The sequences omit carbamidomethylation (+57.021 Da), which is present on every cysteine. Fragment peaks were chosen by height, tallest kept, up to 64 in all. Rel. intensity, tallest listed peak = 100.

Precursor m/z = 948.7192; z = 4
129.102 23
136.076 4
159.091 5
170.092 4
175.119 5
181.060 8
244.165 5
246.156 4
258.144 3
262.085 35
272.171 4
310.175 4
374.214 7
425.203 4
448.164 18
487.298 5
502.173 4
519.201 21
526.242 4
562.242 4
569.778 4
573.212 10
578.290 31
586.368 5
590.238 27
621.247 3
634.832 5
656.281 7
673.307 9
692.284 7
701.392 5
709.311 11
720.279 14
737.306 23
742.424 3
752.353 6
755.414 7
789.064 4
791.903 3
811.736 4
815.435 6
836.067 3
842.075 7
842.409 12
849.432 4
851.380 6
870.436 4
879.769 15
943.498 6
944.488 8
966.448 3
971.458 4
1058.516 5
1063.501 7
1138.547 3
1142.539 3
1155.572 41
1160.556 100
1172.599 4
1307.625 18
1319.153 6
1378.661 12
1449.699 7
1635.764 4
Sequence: KCQILVSDIDYKHPLHEWTCLPDQNDVIQAR (0.99)
Modified residues: only the fixed ones; Theoretical neutral mass: 3790.8559 Da; Protein match: Nebulin (NEB, P20929); Residues: 3829-3859; Species: Homo sapiens; Order not fixed by the main ion series: K1-V6, S7-D8, I9-D10, Y11-P14, L15-C20
Annotated peaks:
  136.076 Imm-Y
  159.091 Imm-W
  175.119 y1
  246.156 y2
  374.214 y3
  448.164 int(WTC)
  487.298 y4
  569.778 y10-NH3++
  578.290 y10++
  586.368 y5
  634.832 y11++
  701.392 y6
  742.424 b6
  791.903 b13-H2O++
  815.435 y7
  842.075 b20+++
  842.409 b20+++ iso1
  849.432 b14++
  879.769 b21+++
  943.498 y8
  944.488 b8
  1058.516 y9
  1138.547 y10-NH3
  1155.572 y10
  1172.599 b10
  1319.153 b21++

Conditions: Derived from Homo sapiens. The protease used was trypsin. MS/MS fragmentation: HCD.